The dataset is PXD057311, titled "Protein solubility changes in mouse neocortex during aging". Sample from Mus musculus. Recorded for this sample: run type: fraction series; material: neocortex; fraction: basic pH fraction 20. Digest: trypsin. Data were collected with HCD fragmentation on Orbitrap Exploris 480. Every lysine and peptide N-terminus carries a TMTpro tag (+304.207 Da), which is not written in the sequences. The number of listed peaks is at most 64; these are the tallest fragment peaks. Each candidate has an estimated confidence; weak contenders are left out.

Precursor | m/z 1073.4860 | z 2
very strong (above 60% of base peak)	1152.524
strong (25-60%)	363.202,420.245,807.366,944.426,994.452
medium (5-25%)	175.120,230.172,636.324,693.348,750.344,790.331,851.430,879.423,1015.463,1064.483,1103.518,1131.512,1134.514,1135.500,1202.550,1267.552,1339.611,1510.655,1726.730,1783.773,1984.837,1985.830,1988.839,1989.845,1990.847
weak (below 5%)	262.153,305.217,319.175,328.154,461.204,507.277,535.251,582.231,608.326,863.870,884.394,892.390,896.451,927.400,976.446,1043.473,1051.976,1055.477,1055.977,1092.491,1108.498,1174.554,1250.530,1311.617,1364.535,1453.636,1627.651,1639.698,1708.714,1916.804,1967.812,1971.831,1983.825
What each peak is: 175.120 (y1 +R), 262.153 (y2 +S), 363.202 (y3 +T), 535.251 (y5 +GD), 750.344 (y8 +GGT), 807.366 (y9 +G), 944.426 (y10 +H), 1015.463 (y11 +A), 1152.524 (y12 +H), 1267.552 (y13 +D), 1639.698 (y16 +EGW), 1726.730 (y17 +S), 863.870 (y17++), 420.245 (b1 +D), 507.277 (b2 +S), 636.324 (b3 +E), 693.348 (b4 +G), 879.423 (b5 +W), 994.452 (b6 +D), 1131.512 (b7 +H), 1202.550 (b8 +A), 1339.611 (b9 +H), 1783.773 (b15), 892.390 (b15++), 461.204 (y4-NH3), 927.400 (y10-NH3), 1134.514 (y12-H2O), 1135.500 (y12-NH3), 1250.530 (y13-NH3), 1708.714 (y17-H2O), 976.446 (b6-H2O), 608.326 (a3), 851.430 (a5), 1103.518 (a7), 1174.554 (a8), 1311.617 (a9), 1064.483 (parent-H2O++), 305.217 (whole tag)
First choice: DSEGWDHAHGGGTGDTSR
Match confidence: 99%
Runners-up: -
PTMs: only the fixed ones
Formula: C81[13C]7H129N27[15N]2O34
Backbone bonds with an ion: 14 of 17
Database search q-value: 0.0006
Protein match: Rabphilin-3A (Rph3a, P47708)
Protein's organism: Mus musculus
Order not shown by the fragments: G11-T13, G14-D15